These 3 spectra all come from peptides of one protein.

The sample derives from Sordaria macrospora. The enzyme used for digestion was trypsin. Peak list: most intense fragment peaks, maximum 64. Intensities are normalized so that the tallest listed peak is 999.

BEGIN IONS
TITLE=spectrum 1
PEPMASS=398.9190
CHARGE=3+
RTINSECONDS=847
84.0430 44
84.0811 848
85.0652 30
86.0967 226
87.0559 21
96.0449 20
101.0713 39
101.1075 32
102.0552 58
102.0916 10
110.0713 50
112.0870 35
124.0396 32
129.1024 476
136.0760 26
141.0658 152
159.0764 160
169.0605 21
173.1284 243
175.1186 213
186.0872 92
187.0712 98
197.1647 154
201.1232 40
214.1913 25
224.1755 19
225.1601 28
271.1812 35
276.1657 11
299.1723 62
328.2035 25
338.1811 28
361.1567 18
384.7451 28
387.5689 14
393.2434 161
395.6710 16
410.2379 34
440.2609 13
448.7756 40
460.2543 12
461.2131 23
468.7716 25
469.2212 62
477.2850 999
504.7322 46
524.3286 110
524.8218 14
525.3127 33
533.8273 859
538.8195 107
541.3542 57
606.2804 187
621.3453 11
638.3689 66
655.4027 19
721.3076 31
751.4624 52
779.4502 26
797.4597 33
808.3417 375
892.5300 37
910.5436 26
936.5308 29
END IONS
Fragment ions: 175.1186 y_1 +R | 541.3542 y_4 +PLR | 271.1812 y_4++ | 655.4027 y_5 +N | 328.2035 y_5++ | 384.7451 y_6++ +L | 448.7756 y_7++ +Q | 477.2850 y_8++ +G | 533.8273 y_9++ +I | 524.3286 y_4-NH3 | 638.3689 y_5-NH3 | 751.4624 y_6-NH3 | 440.2609 y_7-NH3++ | 936.5308 y_8-NH3 | 468.7716 y_8-NH3++ | 525.3127 y_9-NH3++ | 224.1755 b_2-H2O | 225.1601 b_2-NH3 | 410.2379 b_4-NH3 | 101.1075 a_1 | 214.1913 a_2 | 393.2434 p-NH3+++ | 186.0872 internal GQ | 299.1723 internal IGQ | 84.0430 immonium Q-NH3 | 84.0811 immonium K-NH3 | 86.0967 immonium L/I | 87.0559 immonium N | 101.0713 immonium Q | 112.0870 immonium R-NH3
Candidates, best first: {"KIGQLNPLRR": "confident"}
Looks chimeric with: GESISDHMYR (3+), giving 187.0712 b_2 | 338.1811 y_2 | 469.2212 y_3 | 606.2804 y_4 | 721.3076 y_5 | 808.3417 y_6

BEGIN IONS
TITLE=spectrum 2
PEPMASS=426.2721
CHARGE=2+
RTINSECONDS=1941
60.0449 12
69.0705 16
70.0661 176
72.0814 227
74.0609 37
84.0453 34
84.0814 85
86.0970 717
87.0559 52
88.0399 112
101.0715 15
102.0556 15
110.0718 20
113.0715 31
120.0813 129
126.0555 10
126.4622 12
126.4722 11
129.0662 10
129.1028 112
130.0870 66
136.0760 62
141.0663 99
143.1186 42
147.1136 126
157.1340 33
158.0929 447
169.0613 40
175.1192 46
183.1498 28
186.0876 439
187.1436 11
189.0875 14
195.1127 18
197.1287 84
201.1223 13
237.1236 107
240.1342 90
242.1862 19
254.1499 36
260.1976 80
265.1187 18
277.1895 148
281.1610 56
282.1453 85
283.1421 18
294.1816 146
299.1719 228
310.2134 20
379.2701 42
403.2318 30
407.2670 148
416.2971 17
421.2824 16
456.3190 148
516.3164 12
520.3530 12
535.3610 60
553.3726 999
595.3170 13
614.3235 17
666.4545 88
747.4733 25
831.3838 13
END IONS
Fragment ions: 147.1136 y_1 +K | 260.1976 y_2 +I | 456.3190 y_4 +PV | 553.3726 y_5 +P | 277.1895 y_5++ | 666.4545 y_6 +I | 186.0876 b_2 +NA | 299.1719 b_3 +I | 129.1028 y_1-H2O | 130.0870 y_1-NH3 | 242.1862 y_2-H2O | 169.0613 b_2-NH3 | 281.1610 b_3-H2O | 282.1453 b_3-NH3 | 87.0559 a_1 | 158.0929 a_2 | 195.1127 internal PP | 197.1287 internal PV | 294.1816 internal PPV | 310.2134 internal PVI | 407.2670 internal IPPV | 70.0661 immonium P | 72.0814 immonium V | 84.0814 immonium K-NH3 | 86.0970 immonium L/I
Candidates, best first: {"NAIPPVIK": "confident"}

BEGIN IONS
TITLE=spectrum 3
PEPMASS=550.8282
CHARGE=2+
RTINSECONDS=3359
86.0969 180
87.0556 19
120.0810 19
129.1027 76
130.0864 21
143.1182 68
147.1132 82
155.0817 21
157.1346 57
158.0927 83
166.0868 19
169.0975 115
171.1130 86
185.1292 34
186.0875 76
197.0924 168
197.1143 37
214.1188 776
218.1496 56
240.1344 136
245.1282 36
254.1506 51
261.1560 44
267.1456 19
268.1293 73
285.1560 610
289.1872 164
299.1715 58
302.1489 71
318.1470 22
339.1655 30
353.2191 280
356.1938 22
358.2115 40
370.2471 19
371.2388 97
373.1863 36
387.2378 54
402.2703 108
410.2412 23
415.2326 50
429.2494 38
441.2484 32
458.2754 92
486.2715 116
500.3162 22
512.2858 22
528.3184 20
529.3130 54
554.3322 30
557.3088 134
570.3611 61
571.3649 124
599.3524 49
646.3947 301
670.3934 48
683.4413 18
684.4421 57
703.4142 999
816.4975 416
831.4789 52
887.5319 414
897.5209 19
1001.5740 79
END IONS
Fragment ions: 147.1132 y_1 +K | 218.1496 y_2 +A | 289.1872 y_3 +A | 402.2703 y_4 +L | 646.3947 y_6 +PF | 703.4142 y_7 +G | 816.4975 y_8 +L | 887.5319 y_9 +A | 1001.5740 y_10 +N | 214.1188 b_2 +VN | 285.1560 b_3 +A | 129.1027 y_1-H2O | 130.0864 y_1-NH3 | 197.0924 b_2-NH3 | 267.1456 b_3-H2O | 268.1293 b_3-NH3 | 143.1182 internal LG-CO | 155.0817 internal GP | 157.1346 internal AL-CO | 158.0927 internal NA-CO | 171.1130 internal LG | 185.1292 internal AL | 186.0875 internal NA | 245.1282 internal PF | 299.1715 internal NAL | 302.1489 internal GPF | 356.1938 internal NALG | 358.2115 internal PFL | 415.2326 internal LGPF | 429.2494 internal PFLA | 86.0969 immonium L/I | 87.0556 immonium N | 120.0810 immonium F
Candidates, best first: {"VNALGPFLAAK": "confident"}

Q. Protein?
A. Uncharacterized protein (SMACR_04100, A0A8S8ZIG9).

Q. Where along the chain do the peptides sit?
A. NAIPPVIK (21-28), VNALGPFLAAK (153-163), KIGQLNPLRR (254-263).

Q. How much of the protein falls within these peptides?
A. Sequence coverage: 29/308 residues, 9%.